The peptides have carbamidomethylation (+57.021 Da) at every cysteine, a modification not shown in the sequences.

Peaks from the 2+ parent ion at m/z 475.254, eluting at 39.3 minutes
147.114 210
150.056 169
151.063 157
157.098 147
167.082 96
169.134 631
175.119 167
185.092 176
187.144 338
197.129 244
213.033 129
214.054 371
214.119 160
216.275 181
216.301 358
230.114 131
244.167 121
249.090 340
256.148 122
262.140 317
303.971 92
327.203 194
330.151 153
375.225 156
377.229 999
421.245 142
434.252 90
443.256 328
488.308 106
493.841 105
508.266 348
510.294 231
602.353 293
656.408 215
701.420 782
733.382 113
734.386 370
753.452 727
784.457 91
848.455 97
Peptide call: TM[Oxidation]VNLLDK, 0.99
Modified residues: oxidation on M2 | Formula: C40H72N10O14S | Share of listed intensity explained: 32% | Bonds covered: 7 of 7 | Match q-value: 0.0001 | Source protein: Calpain-1 catalytic subunit (capn1a, A0AB32U468) | Residues whose order the peaks leave open: none
Ion assignments: 147.11 y1, 262.14 y2, 375.23 y3, 488.31 y4, 602.35 y5, 701.42 y6, 848.46 y7, 249.09 b2, 784.46 y7-64, 185.09 b2-64, 330.15 b3-18, 443.26 p-64^2, 327.20 int. VNL

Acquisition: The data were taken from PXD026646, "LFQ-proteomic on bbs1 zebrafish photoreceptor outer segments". The sample material stems from Danio rerio. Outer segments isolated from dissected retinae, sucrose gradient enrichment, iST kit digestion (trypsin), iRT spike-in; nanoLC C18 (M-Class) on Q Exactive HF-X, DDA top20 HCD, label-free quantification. Experimental condition: material: photoreceptor outer segments (retina); genotype: bbs1 knockout; time: adult, 5 months; extract: sucrose gradient enriched outer segments. Digestion protease: trypsin. Fragmentation was carried out by HCD.